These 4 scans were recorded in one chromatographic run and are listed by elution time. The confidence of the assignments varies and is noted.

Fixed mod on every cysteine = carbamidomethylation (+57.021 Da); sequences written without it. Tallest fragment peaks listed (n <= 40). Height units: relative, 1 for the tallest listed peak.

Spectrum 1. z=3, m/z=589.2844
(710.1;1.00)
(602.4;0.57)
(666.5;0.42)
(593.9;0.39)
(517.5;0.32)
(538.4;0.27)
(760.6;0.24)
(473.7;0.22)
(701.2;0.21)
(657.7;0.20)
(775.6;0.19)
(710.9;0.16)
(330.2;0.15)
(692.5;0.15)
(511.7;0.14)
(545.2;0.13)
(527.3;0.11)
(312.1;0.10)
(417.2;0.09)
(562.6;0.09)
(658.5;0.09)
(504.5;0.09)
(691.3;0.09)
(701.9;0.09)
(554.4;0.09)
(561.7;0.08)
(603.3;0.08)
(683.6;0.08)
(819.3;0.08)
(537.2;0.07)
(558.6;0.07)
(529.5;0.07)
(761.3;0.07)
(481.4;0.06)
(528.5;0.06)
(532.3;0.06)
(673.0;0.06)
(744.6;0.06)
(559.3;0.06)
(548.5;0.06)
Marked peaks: 330.2: b(3)-H2O, 417.2: b(4)-H2O, 473.7: y(12)+++, 481.4: y(8)++, 504.5: y(4), 529.5: y(9)-H2O++, 538.4: y(9)++, 545.2: b(5)-H2O, 602.4: y(10)++, 666.5: y(11)++, 691.3: b(6), 710.1: y(12)++, 775.6: y(13)++
Possible sequences:
* ESMSQQNLNETTQKK, confident

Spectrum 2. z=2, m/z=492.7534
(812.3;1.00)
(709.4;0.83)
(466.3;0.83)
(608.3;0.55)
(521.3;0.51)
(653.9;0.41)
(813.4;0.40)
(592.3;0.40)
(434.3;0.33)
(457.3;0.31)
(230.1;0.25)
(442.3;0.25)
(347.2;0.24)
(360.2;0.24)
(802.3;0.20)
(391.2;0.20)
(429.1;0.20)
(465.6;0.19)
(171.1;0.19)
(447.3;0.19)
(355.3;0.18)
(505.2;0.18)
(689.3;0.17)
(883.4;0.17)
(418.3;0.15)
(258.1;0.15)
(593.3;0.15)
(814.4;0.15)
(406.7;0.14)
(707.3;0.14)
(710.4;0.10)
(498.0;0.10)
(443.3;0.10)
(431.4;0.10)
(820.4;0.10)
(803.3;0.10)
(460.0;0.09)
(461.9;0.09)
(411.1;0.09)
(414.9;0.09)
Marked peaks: 258.1: b(2)-H2O, 347.2: y(3), 355.3: y(7)++, 360.2: b(3)-NH3, 434.3: y(4), 521.3: y(5), 608.3: y(6), 707.3: b(7)-H2O, 709.4: y(7), 710.4: y(7) 13C, 820.4: b(8)-H2O
Possible sequences:
* QFTSSSSIK, confident

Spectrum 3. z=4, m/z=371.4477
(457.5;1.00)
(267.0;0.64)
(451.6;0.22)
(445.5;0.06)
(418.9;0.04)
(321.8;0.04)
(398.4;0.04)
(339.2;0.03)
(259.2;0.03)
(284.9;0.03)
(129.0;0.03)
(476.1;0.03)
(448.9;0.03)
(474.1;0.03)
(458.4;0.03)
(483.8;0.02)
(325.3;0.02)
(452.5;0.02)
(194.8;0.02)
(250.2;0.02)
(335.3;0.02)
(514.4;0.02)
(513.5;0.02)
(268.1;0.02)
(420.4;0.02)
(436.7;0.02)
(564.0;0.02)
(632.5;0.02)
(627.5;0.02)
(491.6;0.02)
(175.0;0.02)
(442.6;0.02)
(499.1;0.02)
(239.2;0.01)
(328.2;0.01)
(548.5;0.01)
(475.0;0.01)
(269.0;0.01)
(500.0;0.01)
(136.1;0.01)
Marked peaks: 194.8: y(3)++, 259.2: y(4)++, 339.2: b(3)-H2O, 398.4: y(6)++, 448.9: y(7)++, 451.6: y(11)-H2O+++ or y(11)-NH3+++, 457.5: y(11)+++, 483.8: b(8)++
Possible sequences:
* LDKETTYDEIKK, confident

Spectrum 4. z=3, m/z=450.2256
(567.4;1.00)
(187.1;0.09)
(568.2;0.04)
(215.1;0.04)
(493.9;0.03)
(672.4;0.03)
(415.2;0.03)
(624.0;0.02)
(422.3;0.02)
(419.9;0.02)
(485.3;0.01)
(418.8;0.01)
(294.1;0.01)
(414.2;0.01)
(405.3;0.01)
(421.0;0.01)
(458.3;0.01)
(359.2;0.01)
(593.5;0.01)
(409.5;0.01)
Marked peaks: 567.4: y(10)++
Possible sequences:
* NTPTAFNSQVNR, leaning

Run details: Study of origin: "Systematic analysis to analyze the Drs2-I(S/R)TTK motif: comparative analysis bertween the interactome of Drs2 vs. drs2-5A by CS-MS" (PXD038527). The sample under study is from Saccharomyces cerevisiae. The study examines which proteins bind the ISTTK motif in the N-terminal tail of the yeast flippase Drs2. GFP pull-downs after in vivo DSSO crosslinking compare the interactome of Drs2-GFP with that of the drs2-5A-GFP mutant (ISTTK replaced by AAAAA). Recorded for this sample: material: cells; treatment: DSSO crosslinking 2.5 mM; extract: GFP-Trap pull-down. Proteolysis was carried out with trypsin. Acquisition: CID on LTQ Orbitrap Velos. Fragment masses are of low resolution, good to about 0.5 m/z.